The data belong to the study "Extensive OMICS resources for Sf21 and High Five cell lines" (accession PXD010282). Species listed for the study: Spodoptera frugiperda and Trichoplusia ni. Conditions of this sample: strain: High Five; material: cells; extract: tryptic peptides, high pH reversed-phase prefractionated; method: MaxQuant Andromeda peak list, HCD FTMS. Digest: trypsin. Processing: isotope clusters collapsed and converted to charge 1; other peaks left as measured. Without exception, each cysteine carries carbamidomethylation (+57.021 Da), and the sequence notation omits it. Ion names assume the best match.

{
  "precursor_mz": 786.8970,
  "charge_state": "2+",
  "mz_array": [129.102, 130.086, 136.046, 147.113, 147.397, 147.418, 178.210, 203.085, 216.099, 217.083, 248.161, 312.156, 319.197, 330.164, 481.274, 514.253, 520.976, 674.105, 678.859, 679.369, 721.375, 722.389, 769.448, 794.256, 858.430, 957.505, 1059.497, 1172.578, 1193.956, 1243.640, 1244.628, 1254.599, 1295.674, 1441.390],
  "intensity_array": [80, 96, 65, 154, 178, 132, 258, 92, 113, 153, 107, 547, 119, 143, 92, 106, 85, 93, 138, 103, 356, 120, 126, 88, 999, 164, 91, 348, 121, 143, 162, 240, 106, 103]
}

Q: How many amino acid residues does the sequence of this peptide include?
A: 15 residues in total.

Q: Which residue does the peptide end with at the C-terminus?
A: That is lysine (K).

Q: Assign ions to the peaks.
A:
147.11: y1
248.16: y2
319.20: y3
721.38: y7
858.43: y8
957.51: y9
1172.58: y11
1243.64: y12
678.86: y13^2
217.08: b2
330.16: b3
1254.60: b12
129.10: y1-H2O
130.09: y1-NH3
312.16: b3-H2O
216.10: internal-NT

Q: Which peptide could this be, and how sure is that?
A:
1) DTLANTVHSTVDATK: confident, 99%

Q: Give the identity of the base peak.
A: The peak at m/z 858.430 belongs to y8, i.e. the last 8 residues (HSTVDATK), charge 1+.

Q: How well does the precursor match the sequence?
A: The computed m/z is 786.8968; the error is therefore +0.2 ppm.

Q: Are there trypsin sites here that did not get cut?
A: No missed sites.